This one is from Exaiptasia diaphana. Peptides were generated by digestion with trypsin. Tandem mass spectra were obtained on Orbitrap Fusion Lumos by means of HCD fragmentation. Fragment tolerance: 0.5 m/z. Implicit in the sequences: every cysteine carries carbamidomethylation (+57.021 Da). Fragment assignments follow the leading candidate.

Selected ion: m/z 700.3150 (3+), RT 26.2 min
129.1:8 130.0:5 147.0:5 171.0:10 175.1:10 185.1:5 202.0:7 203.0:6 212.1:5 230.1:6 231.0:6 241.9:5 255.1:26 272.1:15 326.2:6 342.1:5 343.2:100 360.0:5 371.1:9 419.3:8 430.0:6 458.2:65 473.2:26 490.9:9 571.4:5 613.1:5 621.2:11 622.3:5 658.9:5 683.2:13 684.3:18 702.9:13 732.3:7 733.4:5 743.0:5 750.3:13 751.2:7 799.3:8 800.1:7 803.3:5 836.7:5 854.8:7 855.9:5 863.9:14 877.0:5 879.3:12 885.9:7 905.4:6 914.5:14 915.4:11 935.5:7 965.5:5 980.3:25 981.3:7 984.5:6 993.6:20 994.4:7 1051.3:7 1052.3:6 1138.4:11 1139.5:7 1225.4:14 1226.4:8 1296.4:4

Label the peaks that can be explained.
147.0 y1 +K, 419.3 y4 +SGK, 621.2 y6 +SD, 750.3 y7 +E, 879.3 y8 +E, 980.3 y9 +T, 490.9 y9^2+, 1051.3 y10 +A, 1138.4 y11 +S, 1225.4 y12 +S, 613.1 y12^2+, 1296.4 y13 +A, 684.3 y14^2+ +A, 799.3 y16^2+ +DD, 863.9 y17^2+ +E, 914.5 y18^2+ +T, 993.6 y20^2+ +GT, 171.0 b2 +IG, 272.1 b3 +T, 803.3 b8, 854.8 y17-H2O^2+, 129.1 y1-H2O or y2-H2O^2+, 622.3 y6 isotope, 751.2 y7 isotope, 981.3 y9 isotope, 1139.5 y11 isotope, 1226.4 y12 isotope

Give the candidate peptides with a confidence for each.
IGTTEDDAASSATEESDSGKK
Conf.: very strong

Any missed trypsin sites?
1 missed: after K20.

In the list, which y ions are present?
y1, y4, y6, y7, y8, y9, y10, y11, y12, y13, y14, y16, y17, y18 and y20.

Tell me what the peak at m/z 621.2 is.
Ion y6 is the peak at m/z 621.2: the last 6 residues (SDSGKK), charge 1+.